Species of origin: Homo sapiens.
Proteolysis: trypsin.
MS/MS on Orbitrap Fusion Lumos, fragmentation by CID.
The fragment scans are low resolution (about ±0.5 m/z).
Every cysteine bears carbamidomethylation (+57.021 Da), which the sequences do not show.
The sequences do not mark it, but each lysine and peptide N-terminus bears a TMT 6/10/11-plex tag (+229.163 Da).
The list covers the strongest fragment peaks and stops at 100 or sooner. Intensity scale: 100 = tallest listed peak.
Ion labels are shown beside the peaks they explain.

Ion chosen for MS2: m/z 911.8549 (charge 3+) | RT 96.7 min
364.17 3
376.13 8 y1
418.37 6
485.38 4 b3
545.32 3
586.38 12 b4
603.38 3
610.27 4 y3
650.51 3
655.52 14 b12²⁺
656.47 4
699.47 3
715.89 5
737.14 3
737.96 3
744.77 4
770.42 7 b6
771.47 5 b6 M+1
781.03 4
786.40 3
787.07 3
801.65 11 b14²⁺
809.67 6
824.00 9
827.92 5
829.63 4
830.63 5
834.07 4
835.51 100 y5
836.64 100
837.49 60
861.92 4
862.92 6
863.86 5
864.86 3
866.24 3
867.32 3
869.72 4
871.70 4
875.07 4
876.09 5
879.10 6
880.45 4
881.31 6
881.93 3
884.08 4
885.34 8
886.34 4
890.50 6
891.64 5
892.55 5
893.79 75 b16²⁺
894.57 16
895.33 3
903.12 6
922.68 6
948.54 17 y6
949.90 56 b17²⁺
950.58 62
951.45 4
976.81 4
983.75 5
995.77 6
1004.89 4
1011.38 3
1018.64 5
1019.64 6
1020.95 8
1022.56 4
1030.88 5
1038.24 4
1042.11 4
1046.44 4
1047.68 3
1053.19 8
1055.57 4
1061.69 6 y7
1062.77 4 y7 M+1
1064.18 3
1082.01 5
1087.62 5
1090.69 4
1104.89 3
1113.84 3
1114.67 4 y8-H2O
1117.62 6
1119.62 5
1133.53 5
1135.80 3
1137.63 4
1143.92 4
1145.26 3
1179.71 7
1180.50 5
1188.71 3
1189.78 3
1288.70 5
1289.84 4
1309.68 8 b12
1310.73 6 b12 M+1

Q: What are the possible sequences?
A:
* LAATPSPGASQVYEALLPQYAK (0.99)

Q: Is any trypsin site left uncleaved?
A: None present.

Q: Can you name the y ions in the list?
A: y1, y3, y5, y6 and y7.

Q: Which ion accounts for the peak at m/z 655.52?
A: Peak m/z 655.52 -> b12²⁺: the first 12 residues (LAATPSPGASQV), charge 2+.

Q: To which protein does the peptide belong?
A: Xylulose kinase (XYLB, O75191), residues 501 to 522.